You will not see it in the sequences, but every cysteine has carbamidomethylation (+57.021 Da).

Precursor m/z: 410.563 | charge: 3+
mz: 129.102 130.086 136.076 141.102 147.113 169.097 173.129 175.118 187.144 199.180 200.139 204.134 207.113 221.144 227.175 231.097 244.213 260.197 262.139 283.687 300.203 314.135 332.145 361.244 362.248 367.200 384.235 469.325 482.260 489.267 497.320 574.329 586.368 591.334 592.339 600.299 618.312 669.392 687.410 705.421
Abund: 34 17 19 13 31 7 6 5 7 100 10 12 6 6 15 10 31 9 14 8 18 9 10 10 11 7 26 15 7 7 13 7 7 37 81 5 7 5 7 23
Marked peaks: 147.113 y1 +K; 262.139 y2 +D; 489.267 y4 +NI; 618.312 y5 +E; 129.102 y1-H2O; 130.086 y1-NH3; 600.299 y5-H2O; 482.260 b4-NH3
Possible peptides:
* QKELLENIDK, probability 90%
Modified residues: none
Chemical formula: C53H92N14O19
Share of listed intensity explained: 18%
Bond coverage: 4 of 9
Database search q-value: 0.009
Precursor neutral mass: 1228.667 Da

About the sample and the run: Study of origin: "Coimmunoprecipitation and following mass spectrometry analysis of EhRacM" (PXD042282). The sample derives from Entamoeba histolytica HM-1:IMSS. Recorded for this sample: strain: HM-1:IMSS; material: trophozoites; genotype: HA-EhRacM overexpression; treatment: DSP crosslinking; medium: BIS medium; extract: anti-HA co-immunoprecipitation eluate. enzyme=trypsin. Instrument of acquisition: Orbitrap Fusion Lumos.